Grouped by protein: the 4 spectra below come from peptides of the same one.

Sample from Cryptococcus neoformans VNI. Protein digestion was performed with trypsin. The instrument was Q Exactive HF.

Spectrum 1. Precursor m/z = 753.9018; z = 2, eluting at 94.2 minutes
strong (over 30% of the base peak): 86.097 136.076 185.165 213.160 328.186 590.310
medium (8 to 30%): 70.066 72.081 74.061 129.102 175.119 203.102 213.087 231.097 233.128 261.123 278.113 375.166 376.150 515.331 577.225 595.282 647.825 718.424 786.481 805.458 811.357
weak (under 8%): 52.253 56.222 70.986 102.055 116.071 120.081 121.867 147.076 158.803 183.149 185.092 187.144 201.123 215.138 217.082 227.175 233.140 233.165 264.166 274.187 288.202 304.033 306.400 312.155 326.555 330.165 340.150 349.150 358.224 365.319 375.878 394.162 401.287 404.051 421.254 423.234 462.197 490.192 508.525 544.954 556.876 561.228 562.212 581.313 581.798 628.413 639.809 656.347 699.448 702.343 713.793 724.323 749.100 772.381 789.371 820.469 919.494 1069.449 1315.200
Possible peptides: {"LVDPYNSPSLFVR": "confident, 99%"}
Peaks accounted for:
immonium P	70.066
immonium V	72.081
immonium L/I	86.097
immonium F	120.081
immonium Y	136.076
y1	175.119
int. SP	185.092
a2	185.165
int. SL	201.123
int. DP	213.087
b2	213.160
int. PY-CO	233.128
int. PY	261.123
y2	274.187
int. YN	278.113
int. VDP	312.155
b3	328.186
int. PYN	375.166
int. DPY	376.150
y3	421.254
int. PYNS	462.197
int. DPYN	490.192
y10-NH3²⁺	581.798
y10²⁺	590.310
y11²⁺	647.825
b6	702.343
y6	718.424
b7	789.371
y7	805.458
y8	919.494

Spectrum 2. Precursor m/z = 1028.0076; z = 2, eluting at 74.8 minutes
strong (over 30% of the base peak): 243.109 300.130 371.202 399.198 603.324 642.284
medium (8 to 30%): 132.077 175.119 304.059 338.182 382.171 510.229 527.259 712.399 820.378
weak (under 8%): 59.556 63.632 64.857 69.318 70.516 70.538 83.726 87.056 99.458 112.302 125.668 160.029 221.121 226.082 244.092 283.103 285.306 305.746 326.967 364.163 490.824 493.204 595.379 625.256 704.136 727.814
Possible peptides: {"NQGVQDPNAIVVGC(cam)PPAYR": "confident, 99%"}
Peaks accounted for:
a1	87.056
y1	175.119
b2-NH3	226.082
b2	243.109
int. QD	244.092
b3-NH3	283.103
b3	300.130
y2	338.182
a4	371.202
b4-NH3	382.171
b4	399.198
b5-NH3	510.229
b5	527.259
y5	603.324
b6-NH3	625.256
b6	642.284
y7	820.378

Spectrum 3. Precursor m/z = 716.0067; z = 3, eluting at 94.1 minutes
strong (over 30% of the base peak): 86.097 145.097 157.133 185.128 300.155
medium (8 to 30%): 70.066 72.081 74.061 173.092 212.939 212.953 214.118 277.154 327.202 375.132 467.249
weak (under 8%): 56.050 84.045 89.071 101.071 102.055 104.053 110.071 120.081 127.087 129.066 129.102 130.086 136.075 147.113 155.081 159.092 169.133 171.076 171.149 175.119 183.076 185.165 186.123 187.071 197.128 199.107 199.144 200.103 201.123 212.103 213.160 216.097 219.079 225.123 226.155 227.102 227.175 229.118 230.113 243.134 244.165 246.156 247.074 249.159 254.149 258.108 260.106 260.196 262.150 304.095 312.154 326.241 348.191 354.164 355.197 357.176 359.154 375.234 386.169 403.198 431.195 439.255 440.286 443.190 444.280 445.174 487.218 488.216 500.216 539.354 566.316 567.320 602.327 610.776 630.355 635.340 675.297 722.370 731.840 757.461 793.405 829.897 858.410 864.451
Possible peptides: {"AIDMGPVIEQGTHFC(cam)DLSR": "confident, 99%"}
Peaks accounted for:
immonium P	70.066
immonium V	72.081
immonium T	74.061
immonium E-H2O	84.045
immonium L/I	86.097
immonium Q	101.071
immonium E	102.055
immonium M	104.053
immonium H	110.071
immonium F	120.081
int. GP-CO	127.087
int. GP	155.081
a2	157.133
int. PV-CO	169.133
y1	175.119
b2	185.128
int. VI-CO	185.165
int. PV	197.128
int. LS	201.123
int. VI	213.160
int. DM-CO	219.079
int. IE-H2O	225.123
int. ID	229.118
int. EQ-CO	230.113
int. IE	243.134
int. DM	247.074
int. GPV	254.149
int. EQ	258.108
y2	262.150
b3	300.155
int. DMG	304.095
y3	375.234
a4	403.198
b4	431.195
int. PVIE	439.255
b5	488.216
y10²⁺	610.776
y11²⁺	675.297
y12²⁺	731.840
y14²⁺	829.897
y15²⁺	858.410

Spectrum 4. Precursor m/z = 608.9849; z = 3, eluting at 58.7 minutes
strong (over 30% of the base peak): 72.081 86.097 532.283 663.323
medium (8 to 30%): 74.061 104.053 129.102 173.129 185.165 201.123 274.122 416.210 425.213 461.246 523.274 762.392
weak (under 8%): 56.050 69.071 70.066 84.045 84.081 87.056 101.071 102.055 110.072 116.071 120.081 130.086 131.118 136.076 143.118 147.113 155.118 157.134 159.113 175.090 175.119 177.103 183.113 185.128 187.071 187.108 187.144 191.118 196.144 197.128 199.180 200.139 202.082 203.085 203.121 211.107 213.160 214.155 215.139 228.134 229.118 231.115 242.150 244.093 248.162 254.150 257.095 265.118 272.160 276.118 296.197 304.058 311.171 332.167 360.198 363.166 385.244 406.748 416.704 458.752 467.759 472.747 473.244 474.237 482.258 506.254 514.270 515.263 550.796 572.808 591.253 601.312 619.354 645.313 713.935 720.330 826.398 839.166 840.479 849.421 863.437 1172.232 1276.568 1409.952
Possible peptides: {"QIIHENNLTVMATNAR": "confident, 99%"}
Peaks accounted for:
immonium V	72.081
immonium T	74.061
immonium E-H2O	84.045
immonium L/I	86.097
immonium N	87.056
a1	101.071
immonium E	102.055
immonium M	104.053
immonium H	110.072
int. TV-CO	173.129
int. MA-CO	175.090
y1	175.119
int. TV-H2O	183.113
int. LT-CO	187.144
int. LT-H2O	197.128
int. NL-CO	200.139
int. TV	201.123
int. MA	203.085
int. VM-CO	203.121
a2	214.155
int. LT	215.139
int. NL	228.134
int. VM	231.115
b2	242.150
int. EN	244.093
b5²⁺	311.171
y6²⁺	332.167
y3	360.198
b7-H2O²⁺	416.210
b7-NH3²⁺	416.704
b7²⁺	425.213
y4	461.246
b8-H2O²⁺	472.747
b8-NH3²⁺	473.244
y5-H2O	514.270
b9-H2O²⁺	523.274
y5	532.283
b10-H2O²⁺	572.808
y6-H2O	645.313
y6	663.323
y7	762.392
b7	849.421
y8	863.437

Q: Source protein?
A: NAD binding dehydrogenase (CNAG_07965, T2BPA6).

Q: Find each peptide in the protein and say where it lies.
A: NQGVQDPNAIVVGCPPAYR (177-195), QIIHENNLTVMATNAR (262-277), AIDMGPVIEQGTHFCDLSR (294-312), LVDPYNSPSLFVR (397-409).

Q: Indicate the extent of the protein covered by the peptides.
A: 67 out of 475 residues (14%).